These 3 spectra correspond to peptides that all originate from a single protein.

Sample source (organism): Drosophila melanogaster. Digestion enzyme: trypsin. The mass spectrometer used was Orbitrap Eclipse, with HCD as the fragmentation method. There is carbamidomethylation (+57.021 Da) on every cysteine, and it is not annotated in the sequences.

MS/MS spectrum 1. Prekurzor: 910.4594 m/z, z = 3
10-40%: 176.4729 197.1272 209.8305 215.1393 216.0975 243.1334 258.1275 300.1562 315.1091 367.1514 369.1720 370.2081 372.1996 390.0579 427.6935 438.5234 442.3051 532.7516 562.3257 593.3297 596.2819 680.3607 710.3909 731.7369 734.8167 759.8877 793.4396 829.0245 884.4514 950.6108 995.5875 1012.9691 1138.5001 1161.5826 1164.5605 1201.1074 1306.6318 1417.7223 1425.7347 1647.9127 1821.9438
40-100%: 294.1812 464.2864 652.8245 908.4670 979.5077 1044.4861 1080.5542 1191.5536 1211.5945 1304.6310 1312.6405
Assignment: TNRPQLSSCFLLTMTADSIEGIFK
Estimated confidence: confident
Lower-ranked matches: none
Ions assigned:
y2: 294.1812
y4: 464.2864
y5: 593.3297
y7: 793.4396
y8: 908.4670
y9: 979.5077
y10: 1080.5542
y11: 1211.5945
y12: 1312.6405
y13: 1425.7347
b2: 216.0975
b3: 372.1996
b6: 710.3909
b8: 884.4514
b9: 1044.4861
b10: 1191.5536
b10^2: 596.2819
b11: 1304.6310
b11^2: 652.8245
b12: 1417.7223
b13^2: 759.8877
internal LT-18: 197.1272
internal LT: 215.1393
internal IE: 243.1334
internal IEG: 300.1562

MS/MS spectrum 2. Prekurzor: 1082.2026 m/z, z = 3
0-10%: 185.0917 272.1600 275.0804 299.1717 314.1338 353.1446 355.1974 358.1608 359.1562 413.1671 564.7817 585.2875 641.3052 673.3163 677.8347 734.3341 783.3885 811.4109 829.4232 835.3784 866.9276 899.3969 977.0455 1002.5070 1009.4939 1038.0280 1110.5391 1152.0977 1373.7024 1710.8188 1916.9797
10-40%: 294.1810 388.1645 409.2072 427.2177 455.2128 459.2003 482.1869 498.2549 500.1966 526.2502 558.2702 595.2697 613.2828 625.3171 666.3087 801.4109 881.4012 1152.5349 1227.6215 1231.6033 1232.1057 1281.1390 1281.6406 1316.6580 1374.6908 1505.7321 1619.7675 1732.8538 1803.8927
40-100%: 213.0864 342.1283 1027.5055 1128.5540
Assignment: SAPDEIAVCNLASIALNMFVTPEKTYDFK
Estimated confidence: confident
Lower-ranked matches: none
Ions assigned:
y2: 294.1810
y3: 409.2072
y5: 673.3163
y6: 801.4109
y8: 1027.5055
y9: 1128.5540
y9^2: 564.7817
y10: 1227.6215
y11: 1374.6908
y12: 1505.7321
y13: 1619.7675
y14: 1732.8538
y14^2: 866.9276
y15: 1803.8927
y16: 1916.9797
y17^2: 1002.5070
y18^2: 1038.0280
y21^2: 1231.6033
y22^2: 1281.1390
y23^2: 1316.6580
b5: 500.1966
b6: 613.2828
b8: 783.3885
y8-18: 1009.4939
y9-18: 1110.5391
b4-18: 353.1446
b5-18: 482.1869
b6-18: 595.2697
b7-18: 666.3087
b11-18: 1152.5349
a6: 585.2875
internal PD-28: 185.0917
internal PD: 213.0864
internal LAS: 272.1600
internal CN: 275.0804
internal NLA: 299.1717
internal PDE: 342.1283
internal PEK: 355.1974
internal DEI: 358.1608
internal CNL: 388.1645
internal APDE: 413.1671
internal VTPE: 427.2177
internal PDEI: 455.2128
internal CNLA: 459.2003
internal PDEIA: 526.2502
internal PDEIAV: 625.3171
internal PEKTYD: 734.3341
y21^2 13C: 1232.1057
y22^2 13C: 1281.6406

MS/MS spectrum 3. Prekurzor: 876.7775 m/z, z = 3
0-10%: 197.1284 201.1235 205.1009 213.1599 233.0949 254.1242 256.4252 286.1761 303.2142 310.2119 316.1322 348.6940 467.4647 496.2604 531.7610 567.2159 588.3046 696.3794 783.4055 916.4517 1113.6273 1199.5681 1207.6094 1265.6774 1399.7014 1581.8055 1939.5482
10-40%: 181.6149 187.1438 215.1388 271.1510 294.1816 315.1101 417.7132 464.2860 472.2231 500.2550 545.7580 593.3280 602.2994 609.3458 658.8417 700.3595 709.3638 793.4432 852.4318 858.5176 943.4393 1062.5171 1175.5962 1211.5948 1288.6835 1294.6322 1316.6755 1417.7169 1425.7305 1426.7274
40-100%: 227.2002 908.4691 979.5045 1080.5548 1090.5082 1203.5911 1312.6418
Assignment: NRPQLSSCFLLTMTADSIEGIFK
Estimated confidence: confident
Lower-ranked matches: none
Ions assigned:
y2: 294.1816
y4: 464.2860
y5: 593.3280
y7: 793.4432
y8: 908.4691
y9: 979.5045
y10: 1080.5548
y11: 1211.5948
y12: 1312.6418
y13: 1425.7305
b2: 271.1510
b4: 496.2604
b5: 609.3458
b6: 696.3794
b6^2: 348.6940
b7: 783.4055
b8: 943.4393
b8^2: 472.2231
b9: 1090.5082
b9^2: 545.7580
b10: 1203.5911
b10^2: 602.2994
b11: 1316.6755
b11^2: 658.8417
b12: 1417.7169
b12^2: 709.3638
y12-18: 1294.6322
b2-17: 254.1242
b12-18: 1399.7014
b12-18^2: 700.3595
a9: 1062.5171
a10: 1175.5962
a11: 1288.6835
internal LT-28: 187.1438
internal LT-18: 197.1284
internal LS: 201.1235
internal TM-28: 205.1009
internal LT: 215.1388
internal TM: 233.0949
y13 13C: 1426.7274

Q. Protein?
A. Ribonucleoside-diphosphate reductase large subunit (RnrL, P48591).

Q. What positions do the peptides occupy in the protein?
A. TNRPQLSSCFLLTMTADSIEGIFK (221-244), NRPQLSSCFLLTMTADSIEGIFK (222-244), SAPDEIAVCNLASIALNMFVTPEKTYDFK (447-475).

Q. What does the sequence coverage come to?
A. 53 of its 812 residues (7%).